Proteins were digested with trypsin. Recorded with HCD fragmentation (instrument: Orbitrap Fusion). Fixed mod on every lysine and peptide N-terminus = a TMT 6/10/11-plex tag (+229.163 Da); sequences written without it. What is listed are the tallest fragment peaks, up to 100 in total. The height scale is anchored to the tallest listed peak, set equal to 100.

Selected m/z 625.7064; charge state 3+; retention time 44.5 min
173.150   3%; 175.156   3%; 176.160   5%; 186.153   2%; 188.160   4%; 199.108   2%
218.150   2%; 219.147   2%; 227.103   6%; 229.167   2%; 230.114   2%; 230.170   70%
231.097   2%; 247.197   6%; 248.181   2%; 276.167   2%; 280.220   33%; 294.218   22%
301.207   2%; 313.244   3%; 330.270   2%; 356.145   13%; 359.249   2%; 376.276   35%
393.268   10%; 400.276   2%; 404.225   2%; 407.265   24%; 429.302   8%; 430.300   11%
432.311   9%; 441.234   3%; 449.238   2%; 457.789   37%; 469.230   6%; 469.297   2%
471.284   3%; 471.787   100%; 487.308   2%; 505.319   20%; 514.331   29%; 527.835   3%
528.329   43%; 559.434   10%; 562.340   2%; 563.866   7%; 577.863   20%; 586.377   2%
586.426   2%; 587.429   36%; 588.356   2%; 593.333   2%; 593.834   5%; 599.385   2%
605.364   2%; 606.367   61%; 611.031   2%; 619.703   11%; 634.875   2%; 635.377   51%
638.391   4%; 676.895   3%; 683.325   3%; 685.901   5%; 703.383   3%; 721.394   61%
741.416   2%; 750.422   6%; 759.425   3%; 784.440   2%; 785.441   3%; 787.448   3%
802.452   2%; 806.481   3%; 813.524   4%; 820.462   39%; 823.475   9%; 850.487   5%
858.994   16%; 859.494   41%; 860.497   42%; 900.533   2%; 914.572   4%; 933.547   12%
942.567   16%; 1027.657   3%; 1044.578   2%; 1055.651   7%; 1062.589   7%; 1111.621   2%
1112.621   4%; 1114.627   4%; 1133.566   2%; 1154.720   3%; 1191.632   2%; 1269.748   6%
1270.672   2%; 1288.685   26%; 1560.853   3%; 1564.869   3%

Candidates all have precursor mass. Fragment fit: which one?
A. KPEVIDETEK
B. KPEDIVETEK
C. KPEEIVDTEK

Option: C; peptide: KPEEIVDTEK. b and y ions matched: 14 for A, 14 for B and 23 for C.

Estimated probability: 0.99
Annotated peaks:
mz,ion
199.108,PE-CO internal
227.103,PE internal
230.170,cleaved tag
231.097,TE internal
294.218,b1++
356.145,PEE internal
359.249,y1-NH3
376.276,y1
407.265,b3++
469.230,PEEI internal
471.787,b4++
487.308,y2-H2O
505.319,y2
528.329,b5++
559.434,a1
577.863,b6++
587.429,b1
588.356,y3-H2O
606.367,y3
619.703,prec-H2O+++
635.377,b7++
676.895,b8-H2O++
683.325,PEEIVD internal
685.901,b8++
703.383,y4-H2O
721.394,y4
741.416,b9-H2O++
750.422,b9++
802.452,y5-H2O
813.524,b3
820.462,y5
914.572,a4
933.547,y6
942.567,b4
1027.657,a5
1044.578,y7-H2O
1055.651,b5
1062.589,y7
1154.720,b6
1191.632,y8
1269.748,b7
1270.672,y9-H2O
1288.685,y9